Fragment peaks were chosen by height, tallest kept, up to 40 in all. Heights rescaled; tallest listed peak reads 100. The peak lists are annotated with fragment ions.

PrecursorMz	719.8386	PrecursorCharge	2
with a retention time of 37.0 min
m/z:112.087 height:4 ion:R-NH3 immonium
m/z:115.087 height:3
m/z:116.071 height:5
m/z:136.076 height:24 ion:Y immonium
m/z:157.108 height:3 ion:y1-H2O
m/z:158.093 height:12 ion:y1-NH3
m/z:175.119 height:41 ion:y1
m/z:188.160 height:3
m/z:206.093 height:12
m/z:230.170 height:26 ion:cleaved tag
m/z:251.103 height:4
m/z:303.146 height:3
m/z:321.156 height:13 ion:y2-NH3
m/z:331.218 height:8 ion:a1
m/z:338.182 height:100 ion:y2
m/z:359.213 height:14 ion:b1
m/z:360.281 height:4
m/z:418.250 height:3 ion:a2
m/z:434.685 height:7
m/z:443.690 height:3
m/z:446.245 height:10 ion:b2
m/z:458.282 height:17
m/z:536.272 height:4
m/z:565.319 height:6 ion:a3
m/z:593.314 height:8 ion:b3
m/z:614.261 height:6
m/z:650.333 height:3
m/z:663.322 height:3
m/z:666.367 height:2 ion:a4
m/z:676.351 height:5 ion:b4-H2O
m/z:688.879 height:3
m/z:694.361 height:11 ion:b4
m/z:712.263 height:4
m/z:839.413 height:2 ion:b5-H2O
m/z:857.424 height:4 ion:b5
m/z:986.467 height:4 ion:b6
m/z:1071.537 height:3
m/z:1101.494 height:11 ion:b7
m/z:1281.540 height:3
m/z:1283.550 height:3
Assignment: [TMT6plex]-ESFTYEDYR [confident, 99%]
Mass error: +0.8 ppm; Intensity explained: 77%; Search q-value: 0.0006; Measured neutral mass: 1437.663 Da; Order taken from the database: none

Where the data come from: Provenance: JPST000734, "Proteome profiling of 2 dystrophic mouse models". The sample material stems from Mus musculus. Sample details: strain: C57BL/6 background; material: tibialis anterior muscle; health: mixed: healthy and Duchenne muscular dystrophy models; multiplexed genotypes: wild type, mdx, mdx52 (3 mice each); fraction: IEF fraction 22. The digest was prepared with trypsin. Precursors were fragmented using HCD; instrument: Q Exactive.